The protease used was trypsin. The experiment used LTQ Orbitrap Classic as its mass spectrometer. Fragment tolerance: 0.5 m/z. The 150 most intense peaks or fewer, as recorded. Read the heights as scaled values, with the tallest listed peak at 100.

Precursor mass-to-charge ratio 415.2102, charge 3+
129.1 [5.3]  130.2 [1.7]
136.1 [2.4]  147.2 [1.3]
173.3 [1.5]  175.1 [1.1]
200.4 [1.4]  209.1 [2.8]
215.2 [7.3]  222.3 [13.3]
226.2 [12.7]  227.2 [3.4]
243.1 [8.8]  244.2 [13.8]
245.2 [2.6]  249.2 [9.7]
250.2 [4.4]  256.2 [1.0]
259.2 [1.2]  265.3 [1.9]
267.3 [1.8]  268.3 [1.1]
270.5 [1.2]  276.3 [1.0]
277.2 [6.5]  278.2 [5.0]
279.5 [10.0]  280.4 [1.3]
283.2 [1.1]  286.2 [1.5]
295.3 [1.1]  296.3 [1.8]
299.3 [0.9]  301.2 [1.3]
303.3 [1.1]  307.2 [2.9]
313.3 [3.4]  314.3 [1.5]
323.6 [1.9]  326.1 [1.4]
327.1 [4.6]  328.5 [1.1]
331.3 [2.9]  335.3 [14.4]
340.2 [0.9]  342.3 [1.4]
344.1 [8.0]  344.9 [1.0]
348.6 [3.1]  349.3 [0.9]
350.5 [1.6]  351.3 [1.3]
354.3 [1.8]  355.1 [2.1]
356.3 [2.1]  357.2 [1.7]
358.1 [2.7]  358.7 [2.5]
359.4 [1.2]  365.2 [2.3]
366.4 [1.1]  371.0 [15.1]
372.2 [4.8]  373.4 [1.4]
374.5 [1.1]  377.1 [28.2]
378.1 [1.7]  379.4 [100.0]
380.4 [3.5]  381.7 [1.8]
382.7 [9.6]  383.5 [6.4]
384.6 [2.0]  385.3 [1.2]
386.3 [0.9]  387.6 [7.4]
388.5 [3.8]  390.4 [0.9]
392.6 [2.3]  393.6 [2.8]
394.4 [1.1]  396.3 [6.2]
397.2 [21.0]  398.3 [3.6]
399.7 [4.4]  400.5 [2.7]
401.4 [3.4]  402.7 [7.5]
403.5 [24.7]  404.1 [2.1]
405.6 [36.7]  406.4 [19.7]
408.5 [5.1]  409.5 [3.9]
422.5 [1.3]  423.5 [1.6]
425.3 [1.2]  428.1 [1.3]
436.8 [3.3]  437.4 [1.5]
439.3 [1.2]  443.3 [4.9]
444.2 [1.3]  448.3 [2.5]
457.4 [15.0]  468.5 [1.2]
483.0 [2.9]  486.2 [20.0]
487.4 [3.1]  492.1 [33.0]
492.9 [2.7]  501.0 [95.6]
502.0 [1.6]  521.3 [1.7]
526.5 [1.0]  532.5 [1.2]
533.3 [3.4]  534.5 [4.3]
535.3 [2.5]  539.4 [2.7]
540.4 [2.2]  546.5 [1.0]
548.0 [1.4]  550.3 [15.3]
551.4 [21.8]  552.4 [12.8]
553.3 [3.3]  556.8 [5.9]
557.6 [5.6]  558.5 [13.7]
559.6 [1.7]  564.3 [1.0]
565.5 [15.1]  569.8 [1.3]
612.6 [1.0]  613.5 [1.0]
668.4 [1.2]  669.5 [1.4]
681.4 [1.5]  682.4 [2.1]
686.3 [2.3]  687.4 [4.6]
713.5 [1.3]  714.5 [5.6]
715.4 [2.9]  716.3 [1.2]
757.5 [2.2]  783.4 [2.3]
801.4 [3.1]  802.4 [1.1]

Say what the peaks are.
372.2 is y3 +KPK, 443.3 is y4 +A, 222.3 is y4^2, 558.5 is y5 +D, 687.4 is y6 +E, 457.4 is y8^2 +PE, 377.1 is y10^3 +KS, 331.3 is b3 +DKS, 686.3 is b6 +PEE, 801.4 is b7 +D, 226.2 is b2-18 or y2-18, 244.2 is y2 or b2, 279.5 is b5^2 or y5^2, 501.0 is y9^2 or b9^2, 373.4 is y3+i, 444.2 is y4+i, 559.6 is y5+i, 802.4 is b7+i

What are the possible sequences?
DKSPEEDAKPK, 99%

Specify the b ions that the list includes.
b3, b6 and b7.

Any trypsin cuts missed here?
The sequence shows 1: after K2.

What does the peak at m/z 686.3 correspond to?
For m/z 686.3, the assignment is b6: the first 6 residues (DKSPEE), charge 1+.